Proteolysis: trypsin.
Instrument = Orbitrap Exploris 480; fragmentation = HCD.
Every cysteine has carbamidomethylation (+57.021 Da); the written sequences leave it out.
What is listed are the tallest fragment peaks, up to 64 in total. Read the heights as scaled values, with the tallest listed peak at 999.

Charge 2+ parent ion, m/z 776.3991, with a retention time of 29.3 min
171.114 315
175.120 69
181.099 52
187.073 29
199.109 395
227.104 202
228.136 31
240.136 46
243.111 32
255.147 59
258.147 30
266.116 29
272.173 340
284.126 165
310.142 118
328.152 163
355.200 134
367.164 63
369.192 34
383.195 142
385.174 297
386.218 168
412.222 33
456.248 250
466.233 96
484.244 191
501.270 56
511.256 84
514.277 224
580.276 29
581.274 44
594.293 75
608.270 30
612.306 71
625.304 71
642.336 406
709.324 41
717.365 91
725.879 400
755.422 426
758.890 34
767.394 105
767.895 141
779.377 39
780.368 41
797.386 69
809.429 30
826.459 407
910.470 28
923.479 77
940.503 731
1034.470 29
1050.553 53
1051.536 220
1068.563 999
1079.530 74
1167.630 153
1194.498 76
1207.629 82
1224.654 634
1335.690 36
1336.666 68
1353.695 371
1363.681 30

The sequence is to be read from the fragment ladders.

The precursor's neutral mass is 1550.784 Da, given m/z 776.3991 and charge 2+.

y series from the C-terminal end, starting value H2O + H+ (19.018):
y1 175.120: +156.102 = R
y2 272.173: +97.053 = P
y3 386.218: +114.045 = N
y4 514.277: +128.059 = Q
y5 642.336: +128.059 = Q
y6 755.422: +113.086 = L/I
y7 826.459: +71.037 = A
y8 940.503: +114.044 = N
y9 1068.563: +128.060 = Q
y10 1167.630: +99.067 = V
y11 1224.654: +57.024 = G
y12 1353.695: +129.041 = E
Beyond the last y ion, up to the whole peptide (MH+): 198.10 = maybe P + T; order not shown

The b-ion series, read from the N-terminus, with a start of 1.007 (one proton):
b2 199.109: +198.102 = maybe P + T; order not shown
b3 328.152: +129.043 = E
b4 385.174: +57.022 = G
b5 484.244: +99.070 = V
b6 612.306: +128.062 = Q
b8 797.386: +185.080 = maybe A + N, or G + Q; order not shown
b9 910.470: +113.084 = L/I

That gives <gap 198.102>EGVQNALQQNPR; these steps do not settle the rest. I and L are not distinguished.

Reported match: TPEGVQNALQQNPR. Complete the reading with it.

198.102 Da is TP, whose residues add up to 198.100.
Calculated mass 1550.780 Da; observed 1550.784 Da.

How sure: 99%
Fragment annotation:
- a2, 171.114
- y1, 175.120
- b2-H2O, 181.099
- EG internal, 187.073
- b2, 199.109
- PE internal, 227.104
- VQ internal, 228.136
- QN internal, 243.111
- y2-NH3, 255.147
- PEG-H2O internal, 266.116
- y2, 272.173
- PEG internal, 284.126
- b3-H2O, 310.142
- b3, 328.152
- b4-H2O, 367.164
- y3-NH3, 369.192
- PEGV internal, 383.195
- b4, 385.174
- y3, 386.218
- a5, 456.248
- b5-H2O, 466.233
- b5, 484.244
- PEGVQ internal, 511.256
- y4, 514.277
- b6-H2O, 594.293
- b6, 612.306
- y5-NH3, 625.304
- y5, 642.336
- b7-NH3, 709.324
- y13-NH3^2, 717.365
- y13^2, 725.879
- y6, 755.422
- parent-H2O^2, 767.394
- parent-NH3^2, 767.895
- b8-H2O, 779.377
- b8, 797.386
- y7-NH3, 809.429
- y7, 826.459
- b9, 910.470
- y8-NH3, 923.479
- y8, 940.503
- y9-NH3, 1051.536
- y9, 1068.563
- y10, 1167.630
- y11-NH3, 1207.629
- y11, 1224.654
- y12-H2O, 1335.690
- y12-NH3, 1336.666
- y12, 1353.695